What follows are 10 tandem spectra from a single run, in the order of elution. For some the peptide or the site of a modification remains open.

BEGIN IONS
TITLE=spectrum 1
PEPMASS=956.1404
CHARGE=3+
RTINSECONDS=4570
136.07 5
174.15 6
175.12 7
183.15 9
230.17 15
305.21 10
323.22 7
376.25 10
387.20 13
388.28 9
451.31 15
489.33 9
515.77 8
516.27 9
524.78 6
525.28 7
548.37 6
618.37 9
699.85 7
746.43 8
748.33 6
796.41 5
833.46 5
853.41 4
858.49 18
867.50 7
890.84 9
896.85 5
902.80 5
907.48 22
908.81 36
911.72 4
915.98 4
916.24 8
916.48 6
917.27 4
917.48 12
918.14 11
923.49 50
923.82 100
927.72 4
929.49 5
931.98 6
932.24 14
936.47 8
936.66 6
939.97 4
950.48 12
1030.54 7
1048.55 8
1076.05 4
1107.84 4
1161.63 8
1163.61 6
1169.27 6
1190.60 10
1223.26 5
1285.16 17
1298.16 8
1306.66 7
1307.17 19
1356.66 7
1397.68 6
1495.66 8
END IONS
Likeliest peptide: [TMTpro]-ALEQSQSLPLPAPTSTS[Phospho]PSRGNSR via the M+1 peak
Match probability: 0.65
Alternative assignments: [TMTpro]-ALEQSQSLPLPAPTS[Phospho]TSPSRGNSR via the M+1 peak [0.10]; [TMTpro]-ALEQSQSLPLPAPTST[Phospho]SPSRGNSR via the M+1 peak [0.05]; something unlisted [0.20]
Ion assignments for the leading candidate: y7++ (387.20) | cleaved tag (305.21) | b1 (376.25) | b2 (489.33) | b3 (618.37) | b4 (746.43) | b7 (1048.55) | b8 (1161.63) | y1 (175.12) | b7-H2O (1030.54) | b5 (833.46)

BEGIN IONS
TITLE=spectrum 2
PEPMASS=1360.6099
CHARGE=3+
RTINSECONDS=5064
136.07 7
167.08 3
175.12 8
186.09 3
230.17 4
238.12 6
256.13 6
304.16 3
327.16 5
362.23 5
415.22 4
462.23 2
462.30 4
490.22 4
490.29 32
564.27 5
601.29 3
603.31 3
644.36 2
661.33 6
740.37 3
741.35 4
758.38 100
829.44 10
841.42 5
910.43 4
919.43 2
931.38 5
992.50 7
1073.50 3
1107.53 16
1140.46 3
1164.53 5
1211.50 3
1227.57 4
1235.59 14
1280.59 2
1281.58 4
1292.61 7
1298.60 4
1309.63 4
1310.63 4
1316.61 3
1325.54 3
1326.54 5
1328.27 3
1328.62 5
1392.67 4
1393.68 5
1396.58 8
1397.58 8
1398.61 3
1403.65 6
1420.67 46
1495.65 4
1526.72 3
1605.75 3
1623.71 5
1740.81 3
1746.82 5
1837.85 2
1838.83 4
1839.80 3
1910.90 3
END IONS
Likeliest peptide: [TMTpro]-GQPGNAYDGAGQPSAAYLSMSQGAVANANST[Phospho]PPPYER via the M+1 peak
Match probability: 0.85
Alternative assignments: [TMTpro]-GQPGNAYDGAGQPSAAYLSMSQGAVANANS[Phospho]TPPPYER via the M+1 peak [0.05]; [TMTpro]-GQPGNAYDGAGQPSAAYLSMSQ[Deamidated]GAVANANST[Phospho]PPPYER [0.05]
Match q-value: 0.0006
Ion assignments for the leading candidate: y6 (758.38) | b12 (1420.67) | b2 (490.29) | b8 (1107.53) | b10 (1235.59) | b6 (829.44) | y1 (175.12) | y12 13C (1397.58) | y12 (1396.58) | b11 (1292.61) | b7 (992.50) | Y immonium (136.07) | y5 (661.33) | internal PSA (256.13) | internal PSA-H2O (238.12) | b12-NH3 (1403.65) | internal PSAA (327.16) | a12 13C (1393.68) | y11 13C (1326.54) | b16 (1746.82) | y7-H3PO4 (841.42) | y4 (564.27) | y15 (1623.71) | b1 (362.23) | y12-H3PO4 (1298.60) | a2 (462.30) | a12 (1392.67) | y11-H3PO4 (1227.57) | y6-NH3 (741.35) | y13 (1495.65) | internal PSAAY (490.22) | y2 (304.16) | y6-H2O (740.37) | internal NA (186.09) | y9 (1140.46) | internal PSAAYL (603.31) | y10 (1211.50) | y17-H3PO4 (1740.81) | y11 (1325.54) | b4 (644.36)

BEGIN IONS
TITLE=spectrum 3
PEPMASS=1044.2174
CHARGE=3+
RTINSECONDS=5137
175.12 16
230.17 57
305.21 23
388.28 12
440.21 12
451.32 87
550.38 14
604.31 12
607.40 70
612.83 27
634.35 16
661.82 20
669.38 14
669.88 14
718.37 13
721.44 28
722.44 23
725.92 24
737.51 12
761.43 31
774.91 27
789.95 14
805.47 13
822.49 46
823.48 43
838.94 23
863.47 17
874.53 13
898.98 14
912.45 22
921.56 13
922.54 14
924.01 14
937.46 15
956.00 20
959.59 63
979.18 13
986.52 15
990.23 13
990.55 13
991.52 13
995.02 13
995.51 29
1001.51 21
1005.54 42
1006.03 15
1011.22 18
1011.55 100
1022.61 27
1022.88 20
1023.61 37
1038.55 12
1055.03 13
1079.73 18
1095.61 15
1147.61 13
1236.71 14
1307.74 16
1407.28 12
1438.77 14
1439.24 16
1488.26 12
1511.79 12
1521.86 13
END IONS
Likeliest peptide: [TMTpro]-TK[TMTpro]S[Phospho]SDDLLAGM[Oxidation]AGGVTVTN[Deamidated]GVK[TMTpro]
Match probability: 0.85
Alternative assignments: something unlisted [0.15]
Ion assignments: precursor-H3PO4+++ (1011.55) | y1 (451.32) | y3 (607.40) | y5 (823.48) | b15-H3PO4++ (1005.54) | b9-H3PO4++ (761.43) | b8++ (774.91) | b6-H3PO4++ (612.83) | b8-H3PO4++ (725.92) | y4 (722.44) | b10++ (838.94) | cleaved tag (305.21) | b11++ (912.45) | b6++ (661.82) | b14-H3PO4++ (956.00) | precursor-CH4SO+++ (1022.88) | b11-H3PO4++ (863.47) | y11 (1307.74) | b7-H3PO4++ 13C (669.88) | b10-H3PO4++ (789.95) | y2 (550.38) | y6 (922.54) | y10 (1236.71) | b7-H3PO4++ (669.38) | b12-H3PO4++ (898.98) | b9-H3PO4 (1521.86) | y19-NH3++ (1055.03) | y5-H2O (805.47) | b7++ (718.37) | y13 (1511.79) | b5++ (604.31) | precursor-NH3+++ (1038.55)

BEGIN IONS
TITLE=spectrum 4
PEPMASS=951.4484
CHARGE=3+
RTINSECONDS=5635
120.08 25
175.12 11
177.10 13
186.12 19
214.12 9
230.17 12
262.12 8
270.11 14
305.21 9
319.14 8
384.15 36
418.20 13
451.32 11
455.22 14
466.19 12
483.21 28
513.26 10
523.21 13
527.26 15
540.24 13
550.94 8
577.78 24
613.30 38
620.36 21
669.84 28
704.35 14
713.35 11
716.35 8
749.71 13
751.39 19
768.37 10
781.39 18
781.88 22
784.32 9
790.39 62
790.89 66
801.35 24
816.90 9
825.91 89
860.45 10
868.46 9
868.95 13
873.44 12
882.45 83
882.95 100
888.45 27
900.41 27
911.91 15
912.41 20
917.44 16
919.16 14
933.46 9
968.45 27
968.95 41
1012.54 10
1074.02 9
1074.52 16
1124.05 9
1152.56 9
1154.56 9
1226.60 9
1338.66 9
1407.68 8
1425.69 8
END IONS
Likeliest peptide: no peptide assigned

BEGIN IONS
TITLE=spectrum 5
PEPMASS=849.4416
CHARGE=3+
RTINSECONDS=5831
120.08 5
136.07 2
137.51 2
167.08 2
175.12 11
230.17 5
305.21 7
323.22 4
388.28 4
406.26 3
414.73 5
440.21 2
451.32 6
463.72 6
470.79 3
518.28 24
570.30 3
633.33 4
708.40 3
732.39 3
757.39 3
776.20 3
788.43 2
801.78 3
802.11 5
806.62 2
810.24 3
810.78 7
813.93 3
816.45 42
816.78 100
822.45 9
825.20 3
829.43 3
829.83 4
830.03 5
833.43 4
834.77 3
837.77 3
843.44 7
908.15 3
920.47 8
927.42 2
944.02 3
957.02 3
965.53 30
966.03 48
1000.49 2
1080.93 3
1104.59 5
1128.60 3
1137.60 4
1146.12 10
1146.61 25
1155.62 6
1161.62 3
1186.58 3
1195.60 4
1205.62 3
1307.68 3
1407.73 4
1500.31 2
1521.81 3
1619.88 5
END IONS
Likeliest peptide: [TMTpro]-SGS[Phospho]PGRVLTTTALSTVSSGVQR via the M+1 peak
Match probability: 0.70
Alternative assignments: [TMTpro]-S[Phospho]GSPGRVLTTTALSTVSSGVQR via the M+1 peak [0.15]
Ion assignments for the leading candidate: precursor-H3PO4+++ 13C (816.78) | y19++ 13C (966.03) | precursor-H3PO4+++ (816.45) | y19++ (965.53) | b3-H3PO4 (518.28) | y1 (175.12) | y9 (920.47) | precursor-NH3+++ (843.44) | cleaved tag (305.21) | b6++ (463.72) | y11 (1104.59) | y16 (1619.88) | b6-H3PO4++ (414.73) | y8 (833.43) | y14 (1407.73) | y6 (633.33) | y19-NH3++ (957.02) | y7 (732.39)

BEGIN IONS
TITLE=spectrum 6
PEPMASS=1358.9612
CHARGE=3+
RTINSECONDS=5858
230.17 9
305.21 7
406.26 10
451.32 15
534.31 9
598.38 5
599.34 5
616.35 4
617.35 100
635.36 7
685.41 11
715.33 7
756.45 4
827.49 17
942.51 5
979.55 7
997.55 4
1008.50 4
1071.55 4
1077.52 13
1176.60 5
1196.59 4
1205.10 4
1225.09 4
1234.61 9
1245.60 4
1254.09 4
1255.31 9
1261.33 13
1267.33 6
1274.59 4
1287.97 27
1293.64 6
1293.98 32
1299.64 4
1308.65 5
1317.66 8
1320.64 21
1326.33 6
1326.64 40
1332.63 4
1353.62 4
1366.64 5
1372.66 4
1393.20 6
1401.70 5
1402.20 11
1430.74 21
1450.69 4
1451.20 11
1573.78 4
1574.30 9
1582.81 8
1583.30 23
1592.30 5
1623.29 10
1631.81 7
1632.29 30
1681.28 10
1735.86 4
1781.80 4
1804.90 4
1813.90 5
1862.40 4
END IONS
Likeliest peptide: [TMTpro]-TQT[Phospho]PPVS[Phospho]PAPQPTEERLPSS[Phospho]PVYEDAASFK[TMTpro]
Match probability: 0.85
Alternative assignments: [TMTpro]-TQT[Phospho]PPVS[Phospho]PAPQPTEERLPS[Phospho]SPVYEDAASFK[TMTpro] [0.10]
Ion assignments for the leading candidate: b3-H3PO4 (617.35) | y10 (1430.74) | y5 (827.49) | y1 (451.32) | b7-H3PO4 (1077.52) | y23-H3PO4++ 13C (1402.20) | y23++ 13C (1451.20) | y3 (685.41) | b1 (406.26) | b2 (534.31) | y8 (1234.61) | y21-H3PO4++ (1317.66) | cleaved tag (305.21) | b3 (715.33) | y21++ (1366.64) | y23-H3PO4++ (1401.70) | y6 (942.51) | y2 (598.38) | b9-H3PO4 (1245.60) | y4 (756.45) | y19++ (1254.09) | y13 (1781.80) | y7 (1071.55) | y23++ (1450.69) | y19-H3PO4++ (1205.10) | b6 (1008.50)

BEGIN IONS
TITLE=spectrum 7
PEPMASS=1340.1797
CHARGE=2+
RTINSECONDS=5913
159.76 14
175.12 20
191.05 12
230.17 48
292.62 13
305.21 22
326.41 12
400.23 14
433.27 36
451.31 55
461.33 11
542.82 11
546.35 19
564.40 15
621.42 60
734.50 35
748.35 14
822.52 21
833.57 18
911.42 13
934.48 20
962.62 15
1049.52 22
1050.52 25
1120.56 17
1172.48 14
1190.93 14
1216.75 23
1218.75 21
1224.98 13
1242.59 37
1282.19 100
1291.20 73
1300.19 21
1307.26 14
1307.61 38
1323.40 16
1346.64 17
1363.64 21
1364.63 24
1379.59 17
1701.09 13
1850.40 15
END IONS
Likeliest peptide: [TMTpro]-QLMEQDASSS[Phospho]PSAQVIGLK[TMTpro] via the M+2 peak
Match probability: 0.55
Alternative assignments: [TMTpro]-QLMEQDAS[Phospho]SSPSAQVIGLK[TMTpro] via the M+2 peak [0.20]; [TMTpro]-QLMEQDASS[Phospho]SPSAQVIGLK[TMTpro] via the M+2 peak [0.20]
Ion assignments for the leading candidate: y3 (621.42) | y1 (451.31) | b1 (433.27) | y4 (734.50) | b6 13C (1050.52) | y9 (1216.75) | b6 (1049.52) | cleaved tag (305.21) | b10-H3PO4 (1363.64) | b5 (934.48) | b2 (546.35) | y5 (833.57) | b7 (1120.56) | y2 (564.40)

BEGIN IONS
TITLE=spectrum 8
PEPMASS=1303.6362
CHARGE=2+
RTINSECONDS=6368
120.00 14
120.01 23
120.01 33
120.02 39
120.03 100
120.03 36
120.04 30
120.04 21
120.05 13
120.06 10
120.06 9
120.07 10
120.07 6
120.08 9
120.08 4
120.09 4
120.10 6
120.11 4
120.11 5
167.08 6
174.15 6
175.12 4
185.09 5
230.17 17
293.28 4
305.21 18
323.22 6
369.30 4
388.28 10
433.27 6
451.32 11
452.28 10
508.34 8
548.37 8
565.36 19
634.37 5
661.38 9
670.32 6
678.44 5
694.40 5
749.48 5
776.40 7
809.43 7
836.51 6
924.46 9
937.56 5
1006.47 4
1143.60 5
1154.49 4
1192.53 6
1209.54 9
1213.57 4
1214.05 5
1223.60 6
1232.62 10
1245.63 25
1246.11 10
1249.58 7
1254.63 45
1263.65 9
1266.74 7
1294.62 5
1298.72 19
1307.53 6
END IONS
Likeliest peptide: [TMTpro]-FLEDDT[Phospho]SDPTYTSALGGK[TMTpro] via the M+1 peak
Match probability: 0.50
Alternative assignments: [TMTpro]-FLEDDTS[Phospho]DPTYTSALGGK[TMTpro] via the M+1 peak [0.40]
Ion assignments for the leading candidate: b2 (565.36) | y10 (1298.72) | cleaved tag (305.21) | y1 (451.32) | b1 (452.28) | b8-H3PO4 (1209.54) | b5 (924.46) | F immonium (120.08) | y2 (508.34) | b4 (809.43) | b8 (1307.53) | y6 (836.51) | y5 (749.48) | y4 (678.44) | y7 (937.56) | precursor-NH3++ (1294.62) | b3 (694.40)

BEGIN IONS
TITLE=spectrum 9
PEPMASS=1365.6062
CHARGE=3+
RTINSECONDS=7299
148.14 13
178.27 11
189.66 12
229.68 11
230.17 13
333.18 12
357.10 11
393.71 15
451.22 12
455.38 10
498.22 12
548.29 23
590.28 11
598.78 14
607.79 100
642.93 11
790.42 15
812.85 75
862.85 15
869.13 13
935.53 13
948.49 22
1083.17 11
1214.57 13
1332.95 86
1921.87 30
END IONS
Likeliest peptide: [TMTpro]-QDLEGTPYLESGISLFSDDPES[Phospho]DPSEDRAPESAR via the M+1 peak
Match probability: 0.55
Alternative assignments: something unlisted [0.45]
Ion assignments: y11++ (607.79) | y15-H3PO4++ (812.85) | b2 (548.29) | b6 (948.49) | y7++ (393.71) | b4 (790.42) | y11-H2O++ (598.78) | y11 (1214.57) | y3 (333.18) | y8++ (451.22) | internal PYLES (590.28)

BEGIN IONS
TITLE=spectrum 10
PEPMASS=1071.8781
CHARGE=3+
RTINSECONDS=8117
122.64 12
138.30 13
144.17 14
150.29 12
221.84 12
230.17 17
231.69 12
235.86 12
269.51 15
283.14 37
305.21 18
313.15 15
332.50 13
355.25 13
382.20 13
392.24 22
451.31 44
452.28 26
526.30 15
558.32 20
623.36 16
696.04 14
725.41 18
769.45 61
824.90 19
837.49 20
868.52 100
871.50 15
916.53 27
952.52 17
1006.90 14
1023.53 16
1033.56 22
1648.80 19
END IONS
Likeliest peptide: [TMTpro]-FFVAVPGQVIS[Phospho]PQSSSSGTDLTGDK[TMTpro] via the M+1 peak
Match probability: 0.20
Alternative assignments: [TMTpro]-FFVAVPGQVISPQSSSS[Phospho]GTDLTGDK[TMTpro] via the M+1 peak [0.15]; [TMTpro]-FFVAVPGQVISPQSSS[Phospho]SGTDLTGDK[TMTpro] via the M+1 peak [0.15]; [TMTpro]-FFVAVPGQVISPQSS[Phospho]SSGTDLTGDK[TMTpro] via the M+1 peak [0.15]; something unlisted [0.35]
Ion assignments for the leading candidate: b5 (868.52) | b4 (769.45) | y1 (451.31) | internal PGQ (283.14) | b1 (452.28) | y5 (837.49) | cleaved tag (305.21) | y6 (952.52) | y3 (623.36) | internal PQS (313.15) | internal VPGQ (382.20)

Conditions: Species in the dataset: Homo sapiens and Bos taurus. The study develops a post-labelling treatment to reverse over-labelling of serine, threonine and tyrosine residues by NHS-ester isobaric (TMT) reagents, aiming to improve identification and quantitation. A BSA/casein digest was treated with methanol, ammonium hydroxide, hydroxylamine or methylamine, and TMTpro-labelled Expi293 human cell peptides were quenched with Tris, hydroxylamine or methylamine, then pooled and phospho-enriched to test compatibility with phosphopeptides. The sample: strain: Expi293; material: cell line tryptic peptides; treatment: pooled quench conditions; extract: phosphopeptide enriched (Zr IMAC); pooled channels: Tris, hydroxylamine, methylamine quench. The digest was prepared with trypsin. Precursors were fragmented using HCD; instrument: Orbitrap Ascend.